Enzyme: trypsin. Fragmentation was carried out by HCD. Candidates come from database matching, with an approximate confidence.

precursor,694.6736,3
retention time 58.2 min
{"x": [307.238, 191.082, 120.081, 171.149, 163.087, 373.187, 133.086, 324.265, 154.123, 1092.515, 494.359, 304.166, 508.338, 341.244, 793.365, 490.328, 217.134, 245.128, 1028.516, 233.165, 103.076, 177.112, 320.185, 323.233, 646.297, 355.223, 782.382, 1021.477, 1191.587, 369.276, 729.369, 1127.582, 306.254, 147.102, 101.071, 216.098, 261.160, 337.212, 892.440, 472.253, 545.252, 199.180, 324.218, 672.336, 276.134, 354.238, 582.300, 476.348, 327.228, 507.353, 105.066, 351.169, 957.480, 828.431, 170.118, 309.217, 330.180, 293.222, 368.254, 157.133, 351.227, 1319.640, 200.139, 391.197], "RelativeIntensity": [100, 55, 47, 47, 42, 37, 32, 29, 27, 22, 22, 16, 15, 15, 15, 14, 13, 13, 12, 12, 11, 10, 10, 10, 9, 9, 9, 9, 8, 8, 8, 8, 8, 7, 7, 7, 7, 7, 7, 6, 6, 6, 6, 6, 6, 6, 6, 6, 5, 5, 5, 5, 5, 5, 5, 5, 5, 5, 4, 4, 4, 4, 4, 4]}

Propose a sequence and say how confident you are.
[Carbamyl]-FLSQPFQVAEVFTGHM[Oxidation]GK
Probability correct: 0.90
Competing matches: none in contention

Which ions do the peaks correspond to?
{"b1": 191.08, "immonium F": 120.08, "a1": 163.09, "b3-H2O": 373.19, "y10": 1092.52, "b2": 304.17, "y7": 793.37, "y10-CH4SO": 1028.52, "y6": 646.30, "y14 2+": 782.38, "y9": 1021.48, "y11": 1191.59, "y7-CH4SO": 729.37, "y11-CH4SO": 1127.58, "immonium Q": 101.07, "y8": 892.44, "PFQV internal": 472.25, "y5": 545.25, "PFQVAE internal": 672.34, "y6-CH4SO": 582.30, "y3": 351.17, "y9-CH4SO": 957.48, "y8-CH4SO": 828.43, "y12": 1319.64, "b3": 391.20}

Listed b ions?
b1, b2 and b3.

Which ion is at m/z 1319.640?
m/z 1319.640 corresponds to y12, i.e. the last 12 residues (QVAEVFTGHMGK), charge 1+.